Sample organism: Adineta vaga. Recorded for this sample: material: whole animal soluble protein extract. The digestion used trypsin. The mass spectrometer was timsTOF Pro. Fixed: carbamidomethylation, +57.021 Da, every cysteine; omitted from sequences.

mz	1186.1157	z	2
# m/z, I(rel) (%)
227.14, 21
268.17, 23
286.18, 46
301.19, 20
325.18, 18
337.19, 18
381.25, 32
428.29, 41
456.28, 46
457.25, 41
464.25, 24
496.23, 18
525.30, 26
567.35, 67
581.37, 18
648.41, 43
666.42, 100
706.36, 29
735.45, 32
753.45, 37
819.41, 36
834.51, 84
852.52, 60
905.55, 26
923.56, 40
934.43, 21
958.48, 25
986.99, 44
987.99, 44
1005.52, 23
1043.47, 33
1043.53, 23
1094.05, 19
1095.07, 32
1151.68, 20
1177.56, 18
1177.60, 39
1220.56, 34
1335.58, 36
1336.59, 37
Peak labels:
  457.25 y3 +FYK
  819.41 y6 +SFQ
  934.43 y7 +D
  1220.56 y10 +ASQ
  1335.58 y11 +D
  958.48 y17++
  986.99 y18++ +G
  1043.53 y19++ +L
  1094.05 y20++ +T
  286.18 b3 +IAT
  456.28 b5 +LG
  666.42 b7 +PI
  753.45 b8 +S
  852.52 b9 +V
  923.56 b10 +A
  1151.68 b12 +ID
  268.17 b3-H2O
  381.25 b4-H2O
  648.41 b7-H2O
  735.45 b8-H2O
  834.51 b9-H2O
  905.55 b10-H2O
  428.29 a5
  1177.60 prec-NH3++
  581.37 int(PISVAI)
  1336.59 y11 isotope
Rank 1: IATLGPISVAIDASQDSFQFYK
Probability: 50%
Competing matches: IATIGPISVAIDASQDSFQFYK - 50%
The I/L forms fit the peaks equally well.
Measured neutral mass: 2370.217 Da